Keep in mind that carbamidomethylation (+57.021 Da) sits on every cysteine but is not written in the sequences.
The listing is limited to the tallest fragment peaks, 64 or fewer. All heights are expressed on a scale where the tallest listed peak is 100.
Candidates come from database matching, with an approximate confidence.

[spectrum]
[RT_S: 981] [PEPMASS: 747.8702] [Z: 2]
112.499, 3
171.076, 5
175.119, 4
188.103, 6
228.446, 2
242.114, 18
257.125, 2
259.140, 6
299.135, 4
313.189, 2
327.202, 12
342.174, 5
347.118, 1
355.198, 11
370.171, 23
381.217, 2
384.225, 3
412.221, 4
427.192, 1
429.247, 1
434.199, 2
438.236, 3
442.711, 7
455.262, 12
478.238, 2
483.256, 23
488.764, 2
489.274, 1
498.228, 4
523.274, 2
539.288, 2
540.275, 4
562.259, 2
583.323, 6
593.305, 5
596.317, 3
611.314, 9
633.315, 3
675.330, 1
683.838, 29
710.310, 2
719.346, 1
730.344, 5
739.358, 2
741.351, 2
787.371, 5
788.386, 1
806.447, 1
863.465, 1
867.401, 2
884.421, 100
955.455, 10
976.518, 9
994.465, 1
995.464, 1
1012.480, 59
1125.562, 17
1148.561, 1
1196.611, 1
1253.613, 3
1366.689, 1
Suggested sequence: GAP[+15.9949]GAIGAPGPAGASGDR - 90%
PTMs: oxidation on P3
Monoisotopic mass: 1493.7223 Da
Intensity explained: 85%
Cleavages seen: 14 of 17
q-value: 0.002
Source protein: Collagen alpha-2(I) chain (Col1a2, P02466)
Organism: Rattus norvegicus
Measured neutral mass: 1493.726 Da
Residues whose order the peaks leave open: P11-A12, G13-A14, G16-D17
Ion assignments: 171.076 [int. P[+15.9949]G] | 175.119 [y1] | 242.114 [b3] | 299.135 [b4] | 313.189 [int. AIGA] | 342.174 [a5] | 355.198 [int. P[+15.9949]GAI] | 370.171 [b5] | 412.221 [int. P[+15.9949]GAIG] | 434.199 [y4] | 442.711 [y10++] | 455.262 [a6] | 478.238 [y11++] | 483.256 [b6] | 498.228 [y12-NH3++] | 540.275 [b7] | 562.259 [y6] | 583.323 [a8] | 593.305 [b8-H2O] | 611.314 [b8] | 675.330 [y16-NH3++] | 683.838 [y16++] | 719.346 [y17++] | 730.344 [y8] | 739.358 [prec-NH3++] | 787.371 [y9] | 867.401 [y10-NH3] | 884.421 [y10] | 955.455 [y11] | 994.465 [y12-H2O] | 995.464 [y12-NH3] | 1012.480 [y12] | 1125.562 [y13] | 1148.561 [b15] | 1196.611 [y14] | 1253.613 [y15] | 1366.689 [y16]

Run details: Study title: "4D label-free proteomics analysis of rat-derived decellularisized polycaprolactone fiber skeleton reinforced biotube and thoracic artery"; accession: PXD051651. Sample origin: Rattus norvegicus. Digestion was done with trypsin. Instrument: Orbitrap Fusion, HCD.